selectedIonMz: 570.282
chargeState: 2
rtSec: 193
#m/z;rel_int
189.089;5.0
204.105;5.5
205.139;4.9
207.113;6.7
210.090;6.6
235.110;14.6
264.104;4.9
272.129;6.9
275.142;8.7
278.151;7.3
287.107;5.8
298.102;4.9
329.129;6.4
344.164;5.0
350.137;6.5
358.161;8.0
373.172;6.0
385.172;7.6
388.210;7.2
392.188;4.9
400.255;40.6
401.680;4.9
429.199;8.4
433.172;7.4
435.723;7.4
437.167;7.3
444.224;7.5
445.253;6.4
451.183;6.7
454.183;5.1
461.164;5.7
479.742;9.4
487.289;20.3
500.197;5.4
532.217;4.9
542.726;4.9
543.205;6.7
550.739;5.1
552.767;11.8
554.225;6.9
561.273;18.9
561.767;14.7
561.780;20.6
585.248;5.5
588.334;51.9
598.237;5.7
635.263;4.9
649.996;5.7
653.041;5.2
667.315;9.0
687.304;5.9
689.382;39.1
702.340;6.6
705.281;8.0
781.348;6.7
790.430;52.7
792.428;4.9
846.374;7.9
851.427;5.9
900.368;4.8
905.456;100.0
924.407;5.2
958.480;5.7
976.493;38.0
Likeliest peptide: YADTTTSPVGK (high, 99%)
Modifications: none
Formula: C49H78N12O19
Monoisotopic mass: 1138.5506 Da
Backbone bonds with an ion: 7 of 10
Protein match: Thiamine pyrophosphate TPP-binding domain-containing protein (Cthe_2393, A3DI16)
Protein positions: 154-164
Neutral mass: 1138.549 Da
Order not fixed by the main ion series: P8-K11
Labelled peaks:
TS internal	189.089
a2+	207.113
b2+	235.110
b3+	350.137
y4+	400.255
b4-H2O+	433.172
y9-H2O++	444.224
b4+	451.183
y10-H2O++	479.742
y5+	487.289
prec-H2O++	561.273
prec-NH3++	561.767
prec-H2O++ isotope	561.780
y6+	588.334
b6-H2O+	635.263
y7+	689.382
y8+	790.430
y9+	905.456
y10-H2O+	958.480
y10+	976.493

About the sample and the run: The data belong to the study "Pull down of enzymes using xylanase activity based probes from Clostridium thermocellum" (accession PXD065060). The analysed material came from Acetivibrio thermocellus DSM 2360. Sample conditions: strain: DSM 2360; material: secretome; medium: MTC medium with cellobiose. Digestion enzyme: trypsin. Which instrument? timsTOF HT.